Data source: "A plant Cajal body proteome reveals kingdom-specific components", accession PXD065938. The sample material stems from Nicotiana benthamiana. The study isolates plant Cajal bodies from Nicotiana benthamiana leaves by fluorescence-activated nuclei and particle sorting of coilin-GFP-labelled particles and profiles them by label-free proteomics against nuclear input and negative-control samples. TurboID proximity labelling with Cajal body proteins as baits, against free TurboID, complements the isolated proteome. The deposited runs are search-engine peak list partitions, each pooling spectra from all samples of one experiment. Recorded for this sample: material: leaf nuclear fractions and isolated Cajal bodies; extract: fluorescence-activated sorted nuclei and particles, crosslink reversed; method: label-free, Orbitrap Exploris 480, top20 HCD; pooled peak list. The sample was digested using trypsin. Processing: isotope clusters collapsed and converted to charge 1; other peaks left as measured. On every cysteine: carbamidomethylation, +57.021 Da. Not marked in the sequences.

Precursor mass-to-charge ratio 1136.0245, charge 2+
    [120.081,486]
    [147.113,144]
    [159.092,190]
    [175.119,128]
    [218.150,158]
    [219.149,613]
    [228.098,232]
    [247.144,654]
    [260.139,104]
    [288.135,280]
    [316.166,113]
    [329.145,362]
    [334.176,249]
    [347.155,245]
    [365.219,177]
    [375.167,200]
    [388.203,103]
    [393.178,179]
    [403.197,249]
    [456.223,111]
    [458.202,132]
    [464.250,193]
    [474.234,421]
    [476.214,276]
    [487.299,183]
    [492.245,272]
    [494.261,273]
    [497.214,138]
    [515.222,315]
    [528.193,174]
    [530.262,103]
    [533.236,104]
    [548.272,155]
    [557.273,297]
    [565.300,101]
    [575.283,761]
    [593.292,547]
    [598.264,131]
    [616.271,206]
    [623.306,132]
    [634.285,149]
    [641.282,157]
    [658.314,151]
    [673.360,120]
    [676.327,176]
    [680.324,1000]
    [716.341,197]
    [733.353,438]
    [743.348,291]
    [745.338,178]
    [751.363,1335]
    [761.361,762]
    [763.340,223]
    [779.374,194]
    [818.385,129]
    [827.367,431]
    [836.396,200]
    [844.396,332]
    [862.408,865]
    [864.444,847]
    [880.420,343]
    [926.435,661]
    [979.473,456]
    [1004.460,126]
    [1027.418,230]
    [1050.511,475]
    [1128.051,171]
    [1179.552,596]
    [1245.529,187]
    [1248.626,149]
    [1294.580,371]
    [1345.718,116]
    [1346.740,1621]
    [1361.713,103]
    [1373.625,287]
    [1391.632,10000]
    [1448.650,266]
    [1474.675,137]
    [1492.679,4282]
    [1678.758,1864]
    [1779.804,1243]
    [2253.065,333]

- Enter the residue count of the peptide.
  A total of 21 residues.

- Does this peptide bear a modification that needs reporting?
  Modifications to report: none.

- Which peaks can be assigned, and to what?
  147.113: y1, 218.150: y2, 365.219: y3, 494.261: y4, 623.306: y5, 680.324: y6, 751.363: y7, 864.444: y8, 979.473: y9, 1050.511: y10, 1179.552: y11, 1294.580: y12, 1391.632: y13, 1492.679: y14, 1678.758: y15, 1779.804: y16, 247.144: b2, 334.176: b3, 492.245: b5, 593.292: b6, 779.374: b7, 880.420: b8, 733.353: y7-18, 1373.625: y13-18, 1474.675: y14-18, 316.166: b3-18, 403.197: b4-18, 474.234: b5-18, 575.283: b6-18, 761.361: b7-18, 862.408: b8-18, 219.149: a2, 464.250: a5, 565.300: a6, 260.139: internal TW-28, 288.135: internal TW, 347.155: internal SSAT, 528.193: internal PDEAD, 641.282: internal PDEADI, 120.081: Imm-F, 159.092: Imm-W

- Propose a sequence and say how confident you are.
  FVSSATWTPDEADIAGEEFAK [confident]